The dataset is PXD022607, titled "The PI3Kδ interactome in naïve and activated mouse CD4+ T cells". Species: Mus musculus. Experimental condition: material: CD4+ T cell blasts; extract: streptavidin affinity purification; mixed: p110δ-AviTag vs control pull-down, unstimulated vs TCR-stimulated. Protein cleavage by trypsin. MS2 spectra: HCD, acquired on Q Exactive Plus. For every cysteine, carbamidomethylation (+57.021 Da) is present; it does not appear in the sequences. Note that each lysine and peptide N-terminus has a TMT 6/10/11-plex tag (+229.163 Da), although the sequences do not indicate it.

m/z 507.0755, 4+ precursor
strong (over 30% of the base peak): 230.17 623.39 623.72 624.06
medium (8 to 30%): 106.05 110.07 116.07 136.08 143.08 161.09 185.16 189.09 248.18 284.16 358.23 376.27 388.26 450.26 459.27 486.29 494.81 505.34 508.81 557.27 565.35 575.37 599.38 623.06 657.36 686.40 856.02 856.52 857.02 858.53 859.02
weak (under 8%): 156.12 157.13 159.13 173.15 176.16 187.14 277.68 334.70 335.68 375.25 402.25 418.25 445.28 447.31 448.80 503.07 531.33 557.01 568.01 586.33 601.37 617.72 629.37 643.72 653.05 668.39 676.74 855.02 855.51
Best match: SKENVLYKK
Chance of being right: 90%
Chemical formula: C82[13C]16H165N17[15N]4O23 | Error: -3.8 ppm | Matched intensity: 20% | Order not shown by the fragments: S1-E3, Y7-K8
Peak labels:
230.17 → cleaved tag
376.27 → y1
459.27 → b4 2+
136.08 → Y immonium
565.35 → b6 2+
505.34 → y4 2+
508.81 → b5 2+
448.80 → y3 2+
402.25 → b3 2+